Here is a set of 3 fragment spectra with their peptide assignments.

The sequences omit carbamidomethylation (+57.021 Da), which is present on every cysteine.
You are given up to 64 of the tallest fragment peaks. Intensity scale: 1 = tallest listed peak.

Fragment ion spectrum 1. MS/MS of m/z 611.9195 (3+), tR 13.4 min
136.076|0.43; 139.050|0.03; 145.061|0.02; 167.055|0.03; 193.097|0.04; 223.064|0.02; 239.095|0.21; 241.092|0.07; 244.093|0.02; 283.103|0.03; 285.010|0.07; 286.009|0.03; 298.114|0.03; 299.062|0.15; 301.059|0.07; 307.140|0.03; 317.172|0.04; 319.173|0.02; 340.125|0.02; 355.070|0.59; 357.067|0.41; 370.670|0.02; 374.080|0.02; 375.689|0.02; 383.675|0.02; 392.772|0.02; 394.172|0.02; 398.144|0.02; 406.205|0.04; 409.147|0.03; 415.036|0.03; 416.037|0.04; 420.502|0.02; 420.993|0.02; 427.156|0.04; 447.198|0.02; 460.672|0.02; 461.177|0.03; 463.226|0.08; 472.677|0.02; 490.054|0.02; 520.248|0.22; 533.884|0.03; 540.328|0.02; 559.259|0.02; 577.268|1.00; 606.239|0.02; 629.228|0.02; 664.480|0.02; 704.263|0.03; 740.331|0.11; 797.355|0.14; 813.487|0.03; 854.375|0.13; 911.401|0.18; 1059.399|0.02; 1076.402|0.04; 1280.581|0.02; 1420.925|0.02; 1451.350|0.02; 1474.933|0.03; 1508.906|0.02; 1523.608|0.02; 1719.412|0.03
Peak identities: 319.173 y3+ | 406.205 y4+ | 463.226 y5+ | 520.248 y6+ | 577.268 y7+ | 740.331 y8+ | 370.670 y8++ | 797.355 y9+ | 854.375 y10+ | 911.401 y11+ | 244.093 b3+ | 559.259 y7-H2O+ | 447.198 y11-H2O++ | 139.050 b2-H2O+ | 283.103 b4-H2O+ | 340.125 b5-H2O+ | 427.156 b6-H2O+ | 704.263 b9-H2O+ | 1076.402 b15-H2O+ | 606.239 prec-NH3+++ | 145.061 internal-GS | 136.076 immonium Y
Peptide candidates: {"[Acetyl]-GGSGGSYGGGGSGGGYGGGSGSR": "90%"}
PTMs: acetylation on the N-terminus | Calculated mass: 1832.7310 Da | Precursor mass error: +3.1 ppm | Intensity explained: 52% | Species: Homo sapiens

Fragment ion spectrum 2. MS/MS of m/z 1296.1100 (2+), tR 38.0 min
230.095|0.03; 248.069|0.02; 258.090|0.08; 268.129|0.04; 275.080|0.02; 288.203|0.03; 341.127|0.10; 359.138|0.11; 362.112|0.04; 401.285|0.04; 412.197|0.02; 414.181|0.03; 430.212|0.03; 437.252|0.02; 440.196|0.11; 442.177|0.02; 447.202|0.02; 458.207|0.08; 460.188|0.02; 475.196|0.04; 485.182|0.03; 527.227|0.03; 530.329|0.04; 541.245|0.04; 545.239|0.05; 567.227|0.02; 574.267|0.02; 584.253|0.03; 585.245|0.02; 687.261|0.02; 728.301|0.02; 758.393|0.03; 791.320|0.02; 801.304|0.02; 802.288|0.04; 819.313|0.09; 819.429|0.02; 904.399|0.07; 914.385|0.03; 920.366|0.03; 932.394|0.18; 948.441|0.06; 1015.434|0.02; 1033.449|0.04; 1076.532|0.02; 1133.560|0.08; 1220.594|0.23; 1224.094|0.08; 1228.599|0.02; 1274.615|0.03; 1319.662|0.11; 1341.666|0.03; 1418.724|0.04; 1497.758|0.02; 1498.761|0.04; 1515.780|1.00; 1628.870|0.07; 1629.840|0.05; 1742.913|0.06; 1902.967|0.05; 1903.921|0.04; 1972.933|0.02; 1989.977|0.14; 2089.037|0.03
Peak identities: 288.203 y2+ | 401.285 y3+ | 530.329 y4+ | 948.441 y7+ | 1076.532 y8+ | 1133.560 y9+ | 1220.594 y10+ | 1319.662 y11+ | 1418.724 y12+ | 1515.780 y13+ | 758.393 y13++ | 1628.870 y14+ | 1742.913 y15+ | 1902.967 y16+ | 1989.977 y17+ | 2089.037 y18+ | 1224.094 y21++ | 1497.758 y13-H2O+ | 1498.761 y13-NH3+ | 1972.933 y17-NH3+ | 485.182 b4-H2O+ | 584.253 b5-H2O+ | 230.095 internal-PC-CO | 248.069 internal-SC | 258.090 internal-PC | 275.080 internal-CN | 341.127 internal-PCT-H2O | 359.138 internal-PCT | 362.112 internal-SCN | 458.207 internal-PCTV | 475.196 internal-SCNI | 545.239 internal-PCTVS
Peptide candidates: {"[Carbamyl]-TPCTVSCNIPVVSGKECEEIIR": "90%"}
PTMs: carbamylation on the N-terminus | Calculated mass: 2590.2189 Da | Precursor mass error: -5.2 ppm | Intensity explained: 70% | Species: Homo sapiens

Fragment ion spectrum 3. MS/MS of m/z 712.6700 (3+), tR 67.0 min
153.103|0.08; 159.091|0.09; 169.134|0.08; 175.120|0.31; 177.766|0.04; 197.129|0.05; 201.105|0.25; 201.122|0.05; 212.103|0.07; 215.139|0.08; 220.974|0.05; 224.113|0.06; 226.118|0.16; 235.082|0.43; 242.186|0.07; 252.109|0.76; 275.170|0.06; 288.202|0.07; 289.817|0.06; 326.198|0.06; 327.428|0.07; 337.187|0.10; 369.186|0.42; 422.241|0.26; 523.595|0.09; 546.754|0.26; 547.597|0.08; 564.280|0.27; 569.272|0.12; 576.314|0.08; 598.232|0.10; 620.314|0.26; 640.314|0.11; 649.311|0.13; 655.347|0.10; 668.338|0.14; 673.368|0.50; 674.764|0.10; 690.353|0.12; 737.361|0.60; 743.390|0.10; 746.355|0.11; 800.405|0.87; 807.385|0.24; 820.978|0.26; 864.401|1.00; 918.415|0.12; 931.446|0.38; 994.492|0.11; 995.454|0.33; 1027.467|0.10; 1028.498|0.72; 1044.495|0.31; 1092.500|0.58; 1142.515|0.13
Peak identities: 175.120 y1+ | 288.202 y2+ | 564.280 y4+ | 807.385 y6+ | 864.401 y7+ | 995.454 y8+ | 1092.500 y9+ | 546.754 y9++ | 242.186 b2+ | 1044.495 b9+ | 743.390 y6-CH4SO+ | 800.405 y7-CH4SO+ | 931.446 y8-CH4SO+ | 1028.498 y9-CH4SO+ | 655.347 b6-H2O+ | 1027.467 b9-NH3+ | 159.091 immonium W
Peptide candidates: {"LKNTSEQDQPMGGWEM[Oxidation]IR": "90%"}
PTMs: oxidation on M16 | Calculated mass: 2134.9776 Da | Precursor mass error: +5.0 ppm | Intensity explained: 48% | Species: Homo sapiens

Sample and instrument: The sample was sourced from Homo sapiens. The peptides result from digestion with trypsin. Fragmentation | HCD.